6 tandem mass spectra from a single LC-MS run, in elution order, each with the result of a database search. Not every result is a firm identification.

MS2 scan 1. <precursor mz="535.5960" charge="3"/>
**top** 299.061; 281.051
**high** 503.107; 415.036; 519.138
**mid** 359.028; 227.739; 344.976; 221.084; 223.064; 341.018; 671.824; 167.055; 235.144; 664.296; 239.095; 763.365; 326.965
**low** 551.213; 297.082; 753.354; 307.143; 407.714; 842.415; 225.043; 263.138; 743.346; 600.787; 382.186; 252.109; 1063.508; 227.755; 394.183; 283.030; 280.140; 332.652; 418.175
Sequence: VYAAHNSVVIDEC(cam)K (fairly confident)
Modifications: carbamidomethylation on C13
Precursor error: -0.2 ppm
Bond coverage: 9 of 13
Annotation:
ion	m/z
a2	235.144
b2	263.138
y2	307.143
y5++	332.652
y6++	382.186
y3-H2O	418.175
y4	551.213
y10++	600.787
y5	664.296
y12++	671.824
b7	743.346
y13++	753.354
y6	763.365
b8	842.415
y9	1063.508

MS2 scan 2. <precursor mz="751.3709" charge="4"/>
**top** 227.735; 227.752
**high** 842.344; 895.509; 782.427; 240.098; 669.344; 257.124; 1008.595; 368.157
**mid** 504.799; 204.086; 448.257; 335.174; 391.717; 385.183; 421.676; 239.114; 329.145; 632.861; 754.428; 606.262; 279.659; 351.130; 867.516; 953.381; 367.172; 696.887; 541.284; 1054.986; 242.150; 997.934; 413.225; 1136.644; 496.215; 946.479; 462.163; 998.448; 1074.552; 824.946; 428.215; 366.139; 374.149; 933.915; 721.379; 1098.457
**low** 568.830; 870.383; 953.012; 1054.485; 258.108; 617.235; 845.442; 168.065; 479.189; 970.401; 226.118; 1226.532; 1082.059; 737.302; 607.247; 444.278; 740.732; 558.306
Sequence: RQQQQLLIQQQQQQQQQPQQN(deam)HMS (fairly confident); RQQQQLLIQQQQQQQQQPQQ(deam)NHMS (doubtful)
The peaks do not settle the modification site.
Modifications: deamidation on N21
Precursor error: +0.3 ppm
Bond coverage: 16 of 23
Annotation for the first candidate:
ion	m/z
int QP	226.118
int QL	242.150
int QQ	257.124
b5++	335.174
y3	374.149
int QQQ	385.183
b6++	391.717
b3	413.225
y7++	421.676
b7++	448.257
b8++	504.799
b4	541.284
b9++	568.830
int PQQN(deam)H	606.262
y5	617.235
b10++	632.861
b5	669.344
b11++	696.887
int PQQN(deam)HM	737.302
a6	754.428
b6	782.427
b13++	824.946
y7	842.344
a7	867.516
b7	895.509
y15++	933.915
b15++	953.012
y8-NH3	953.381
y8	970.401
y16++	997.934
b8	1008.595
y17++	1054.485
y17++ isotope	1054.986
y9	1098.457
b9	1136.644
y10	1226.532

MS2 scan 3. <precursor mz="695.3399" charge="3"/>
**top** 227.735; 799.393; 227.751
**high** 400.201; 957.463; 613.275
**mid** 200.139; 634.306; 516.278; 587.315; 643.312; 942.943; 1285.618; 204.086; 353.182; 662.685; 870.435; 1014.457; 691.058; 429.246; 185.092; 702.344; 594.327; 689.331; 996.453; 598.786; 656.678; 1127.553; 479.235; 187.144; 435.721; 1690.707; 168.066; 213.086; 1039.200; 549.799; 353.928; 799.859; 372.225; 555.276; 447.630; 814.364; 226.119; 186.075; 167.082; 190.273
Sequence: AKPSPAPS(ph)PTISAPDASGPQK (leaning); AKPS(ph)PAPSPTISAPDASGPQK (doubtful)
The peaks do not settle the modification site.
Annotation for the first candidate:
ion	m/z
int PS-H2O	167.082
int PS	185.092
b2	200.139
int PD	213.086
int PQ	226.119
int PSPA	353.182
y3	372.225
y8++	400.201
y4	429.246
y9++	435.721
y10++	479.235
y5	516.278
b11-H2O++	555.276
y6	587.315
b13-H3PO4++	594.327
b12-H2O++	598.786
b13-H2O++	634.306
b13++	643.312
parent-H3PO4+++	662.685
parent-H2O+++	689.331
y7	702.344
y8	799.393
y9	870.435
y19++	942.943
y10	957.463
b10-H2O	996.453
b10	1014.457
b11	1127.553
b13	1285.618

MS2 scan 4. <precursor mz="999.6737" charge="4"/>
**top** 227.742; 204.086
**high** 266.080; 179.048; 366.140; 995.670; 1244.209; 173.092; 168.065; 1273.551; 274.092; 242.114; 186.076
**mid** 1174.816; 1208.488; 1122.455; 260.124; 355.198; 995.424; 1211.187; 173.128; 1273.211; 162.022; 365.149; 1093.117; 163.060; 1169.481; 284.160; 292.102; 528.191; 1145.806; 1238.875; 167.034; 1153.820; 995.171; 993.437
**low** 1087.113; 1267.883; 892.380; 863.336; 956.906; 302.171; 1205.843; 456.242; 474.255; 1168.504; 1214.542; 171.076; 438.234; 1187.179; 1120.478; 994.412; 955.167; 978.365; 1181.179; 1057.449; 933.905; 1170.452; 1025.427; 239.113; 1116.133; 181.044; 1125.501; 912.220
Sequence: TASLTSASSVDGSRPQPC(cam)THSDSSEGMGQVN(deam)HTMEVSC(cam) (fairly confident)
Modifications: carbamidomethylation on C18, deamidation on N31 and carbamidomethylation on C38
Precursor error: -0.4 ppm
Bond coverage: 12 of 37
Annotation:
ion	m/z
b2	173.092
y1	179.048
b3-H2O	242.114
b3	260.124
y2	266.080
int SLT-H2O	284.160
int SLT	302.171
b4-H2O	355.198
y3	365.149
b5-H2O	456.242
b5	474.255
y7	863.336
y8	978.365
parent-H2O++++	995.171
parent-NH3++++	995.424
parent-NH3++++ isotope	995.670
y30+++	1093.117
y32+++	1145.806
y33+++	1174.816
y34+++	1208.488
b35+++	1211.187
b36+++	1244.209
b37+++	1273.211
b25++	1273.551

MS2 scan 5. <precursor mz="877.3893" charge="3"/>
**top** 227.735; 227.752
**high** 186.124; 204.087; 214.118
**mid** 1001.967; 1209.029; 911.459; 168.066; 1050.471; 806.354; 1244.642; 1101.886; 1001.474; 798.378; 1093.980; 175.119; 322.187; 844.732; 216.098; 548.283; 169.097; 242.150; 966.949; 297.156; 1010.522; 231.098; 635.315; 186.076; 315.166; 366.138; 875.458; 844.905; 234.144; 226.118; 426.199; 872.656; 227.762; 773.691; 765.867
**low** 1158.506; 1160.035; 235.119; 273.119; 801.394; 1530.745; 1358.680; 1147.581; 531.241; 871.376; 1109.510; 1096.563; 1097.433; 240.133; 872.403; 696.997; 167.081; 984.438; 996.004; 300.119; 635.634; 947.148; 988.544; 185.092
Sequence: NVTESPS(ph)FSAGDNPHVLYSPEFR (fairly confident)
Modifications: phosphorylation on S7
Precursor error: -1.0 ppm
Bond coverage: 18 of 22
Annotation:
ion	m/z
y1	175.119
a2	186.124
b2	214.118
int SAG	216.098
y3++	226.118
b3-H2O	297.156
b3	315.166
y2	322.187
b4-H2O	426.199
b5	531.241
y4	548.283
y5	635.315
y13++	765.867
y6	798.378
y14++	801.394
y21+++	806.354
parent-H3PO4+++	844.732
y15++	844.905
y7	911.459
y18-H3PO4++	1001.474
y18-H3PO4++ isotope	1001.967
y8	1010.522
y18++	1050.471
y19++	1093.980
y20-H3PO4++	1109.510
y9	1147.581
y20++	1158.506
y21-H3PO4++	1160.035
y21++	1209.029
y10	1244.642
y11	1358.680
y13	1530.745

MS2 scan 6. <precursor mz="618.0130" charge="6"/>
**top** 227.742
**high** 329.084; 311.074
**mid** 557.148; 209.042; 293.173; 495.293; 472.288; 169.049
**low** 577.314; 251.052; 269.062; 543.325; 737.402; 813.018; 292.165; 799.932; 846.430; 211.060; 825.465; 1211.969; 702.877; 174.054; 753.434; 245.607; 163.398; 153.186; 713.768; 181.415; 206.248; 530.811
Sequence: PVPPPPPPPLPPPPPPLGAPPPPPPPGPPISTDAPSLR with an M+1 precursor (tentative)
Annotation:
ion	m/z
y4	472.288
y5	543.325
y11++	577.314
y14++	702.877
y16++	799.932
y8	846.430

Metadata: The digest was prepared with trypsin. Fragmentation mode: HCD.